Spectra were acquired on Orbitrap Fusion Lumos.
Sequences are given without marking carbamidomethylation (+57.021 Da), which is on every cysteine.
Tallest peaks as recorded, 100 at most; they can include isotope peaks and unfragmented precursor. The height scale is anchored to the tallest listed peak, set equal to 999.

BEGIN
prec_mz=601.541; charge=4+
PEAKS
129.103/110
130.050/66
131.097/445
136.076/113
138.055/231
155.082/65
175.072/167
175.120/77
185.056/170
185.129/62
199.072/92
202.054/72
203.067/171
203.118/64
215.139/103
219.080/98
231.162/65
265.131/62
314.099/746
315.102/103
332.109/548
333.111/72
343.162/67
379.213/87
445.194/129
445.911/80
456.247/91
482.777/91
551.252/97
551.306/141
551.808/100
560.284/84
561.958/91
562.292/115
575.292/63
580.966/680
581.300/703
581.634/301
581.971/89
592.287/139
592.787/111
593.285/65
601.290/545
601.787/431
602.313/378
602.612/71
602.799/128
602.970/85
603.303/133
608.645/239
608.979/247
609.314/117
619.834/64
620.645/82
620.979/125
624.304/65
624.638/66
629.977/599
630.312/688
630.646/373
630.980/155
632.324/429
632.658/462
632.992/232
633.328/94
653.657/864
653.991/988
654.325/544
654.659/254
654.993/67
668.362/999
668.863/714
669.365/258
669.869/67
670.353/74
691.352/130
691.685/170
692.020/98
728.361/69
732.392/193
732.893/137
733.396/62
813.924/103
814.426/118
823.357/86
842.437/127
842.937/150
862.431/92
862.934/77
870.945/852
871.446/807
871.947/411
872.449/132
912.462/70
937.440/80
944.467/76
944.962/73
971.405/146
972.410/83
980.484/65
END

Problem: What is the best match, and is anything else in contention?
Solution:
  DSEIAM[Oxidation]GGYQPHHLSHRQPAR (confidence 99%)

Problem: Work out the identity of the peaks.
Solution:
136.08 → imm Y
175.07 → a2
175.12 → y1
185.06 → b2-H2O
185.13 → internal IA
203.07 → b2
219.08 → internal AM[Oxidation]
314.10 → b3-H2O
315.10 → b3-H2O iso1
332.11 → b3
333.11 → b3 iso1
445.19 → b4
445.91 → y11+++
482.78 → y8++
551.31 → y9++
551.81 → y9++ iso1
561.96 → y14+++
562.29 → y14+++ iso1
580.97 → y15+++
581.30 → y15+++ iso1
581.63 → y15+++ iso2
581.97 → y15+++ iso3
619.83 → y10++
629.98 → y16+++
630.31 → y16+++ iso1
630.65 → y16+++ iso2
630.98 → y16+++ iso3
653.66 → y17+++
653.99 → y17+++ iso1
654.33 → y17+++ iso2
654.66 → y17+++ iso3
668.36 → y11++
668.86 → y11++ iso1
669.37 → y11++ iso2
669.87 → y11++ iso3
691.35 → y18+++
691.69 → y18+++ iso1
692.02 → y18+++ iso2
732.39 → y12++
732.89 → y12++ iso1
733.40 → y12++ iso2
813.92 → y13++
814.43 → y13++ iso1
842.44 → y14++
842.94 → y14++ iso1
862.43 → y15-NH3++
862.93 → y15-NH3++ iso1
870.95 → y15++
871.45 → y15++ iso1
871.95 → y15++ iso2
872.45 → y15++ iso3
912.46 → y16-CH4SO++
944.47 → y16++
944.96 → y16++ iso1

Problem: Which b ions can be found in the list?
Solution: b2, b3 and b4.